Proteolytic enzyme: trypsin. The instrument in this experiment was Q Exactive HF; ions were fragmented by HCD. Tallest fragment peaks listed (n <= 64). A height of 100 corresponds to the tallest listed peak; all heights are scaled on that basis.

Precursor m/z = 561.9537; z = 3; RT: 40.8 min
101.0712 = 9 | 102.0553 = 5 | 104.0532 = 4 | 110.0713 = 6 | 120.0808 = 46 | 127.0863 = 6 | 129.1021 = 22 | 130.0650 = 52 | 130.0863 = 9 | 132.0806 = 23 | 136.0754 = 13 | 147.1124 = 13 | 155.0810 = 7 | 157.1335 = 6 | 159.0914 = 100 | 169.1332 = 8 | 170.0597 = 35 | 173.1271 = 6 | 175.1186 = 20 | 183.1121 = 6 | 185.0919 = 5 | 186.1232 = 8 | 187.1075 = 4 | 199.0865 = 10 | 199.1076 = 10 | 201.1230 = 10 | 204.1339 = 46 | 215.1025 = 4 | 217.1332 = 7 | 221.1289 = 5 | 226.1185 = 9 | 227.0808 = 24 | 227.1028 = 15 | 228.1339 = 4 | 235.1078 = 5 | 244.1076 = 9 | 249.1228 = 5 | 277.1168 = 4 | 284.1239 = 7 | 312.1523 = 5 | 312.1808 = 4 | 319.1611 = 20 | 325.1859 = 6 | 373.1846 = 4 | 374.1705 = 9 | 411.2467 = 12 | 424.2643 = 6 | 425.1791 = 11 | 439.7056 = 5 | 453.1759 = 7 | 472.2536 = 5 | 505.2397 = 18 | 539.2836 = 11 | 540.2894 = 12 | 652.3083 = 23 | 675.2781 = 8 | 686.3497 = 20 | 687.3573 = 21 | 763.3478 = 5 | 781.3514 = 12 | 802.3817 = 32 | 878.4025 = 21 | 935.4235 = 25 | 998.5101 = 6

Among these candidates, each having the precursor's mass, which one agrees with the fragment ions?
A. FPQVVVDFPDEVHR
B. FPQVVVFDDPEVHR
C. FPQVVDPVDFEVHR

FPQVVDPVDFEVHR, option C.

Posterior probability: 99%
Annotation: imm. Q at 101.0712, imm. E at 102.0553, imm. H at 110.0713, imm. F at 120.0808, y1 at 175.1186, a2 at 217.1332, y2 at 312.1808, internal-PQV at 325.1859, b3 at 373.1846, y3 at 411.2467, b4 at 472.2536, internal-PQVVD at 539.2836, y4 at 540.2894, b6 at 686.3497, y5 at 687.3573, y6 at 802.3817, y8 at 998.5101